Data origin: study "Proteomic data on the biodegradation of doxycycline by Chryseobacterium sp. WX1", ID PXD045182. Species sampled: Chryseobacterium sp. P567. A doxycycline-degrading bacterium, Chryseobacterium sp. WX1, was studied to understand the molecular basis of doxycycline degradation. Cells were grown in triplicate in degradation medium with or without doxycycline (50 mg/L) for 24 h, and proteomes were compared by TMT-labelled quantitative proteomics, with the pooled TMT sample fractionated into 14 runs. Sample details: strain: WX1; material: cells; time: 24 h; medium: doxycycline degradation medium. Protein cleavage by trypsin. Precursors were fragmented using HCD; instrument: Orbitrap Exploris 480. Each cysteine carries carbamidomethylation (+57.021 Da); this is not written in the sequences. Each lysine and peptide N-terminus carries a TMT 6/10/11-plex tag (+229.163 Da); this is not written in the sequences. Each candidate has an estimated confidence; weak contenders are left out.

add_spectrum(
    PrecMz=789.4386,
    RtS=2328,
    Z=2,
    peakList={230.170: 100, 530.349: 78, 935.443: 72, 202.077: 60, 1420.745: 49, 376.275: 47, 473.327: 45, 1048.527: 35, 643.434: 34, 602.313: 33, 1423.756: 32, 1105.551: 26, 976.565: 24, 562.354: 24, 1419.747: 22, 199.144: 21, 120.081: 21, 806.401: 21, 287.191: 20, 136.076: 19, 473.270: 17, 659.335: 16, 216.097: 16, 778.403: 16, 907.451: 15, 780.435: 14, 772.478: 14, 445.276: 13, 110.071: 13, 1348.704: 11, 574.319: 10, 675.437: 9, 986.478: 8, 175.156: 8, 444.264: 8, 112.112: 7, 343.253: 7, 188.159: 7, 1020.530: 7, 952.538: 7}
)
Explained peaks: y1 (376.275); y2 (473.327); y3 (530.349); y4 (643.434); y5 (772.478); y7 (976.565); b1 (287.191); b2 (473.270); b3 (602.313); b4 (659.335); b5 (806.401); b6 (935.443); b7 (1048.527); b8 (1105.551); a2 (445.276); a3 (574.319); a5 (778.403); a6 (907.451); a7 (1020.530); prec-H2O++ (780.435); imm. F (120.081); whole tag (230.170)
Sequence: GWEGFEIGPK
Match confidence: 0.99
Chemical formula: C69[13C]8H114N14[15N]2O19
Backbone bonds with an ion: 9 of 9
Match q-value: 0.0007
Measured neutral mass: 1576.863 Da
Stretches of unproven order: none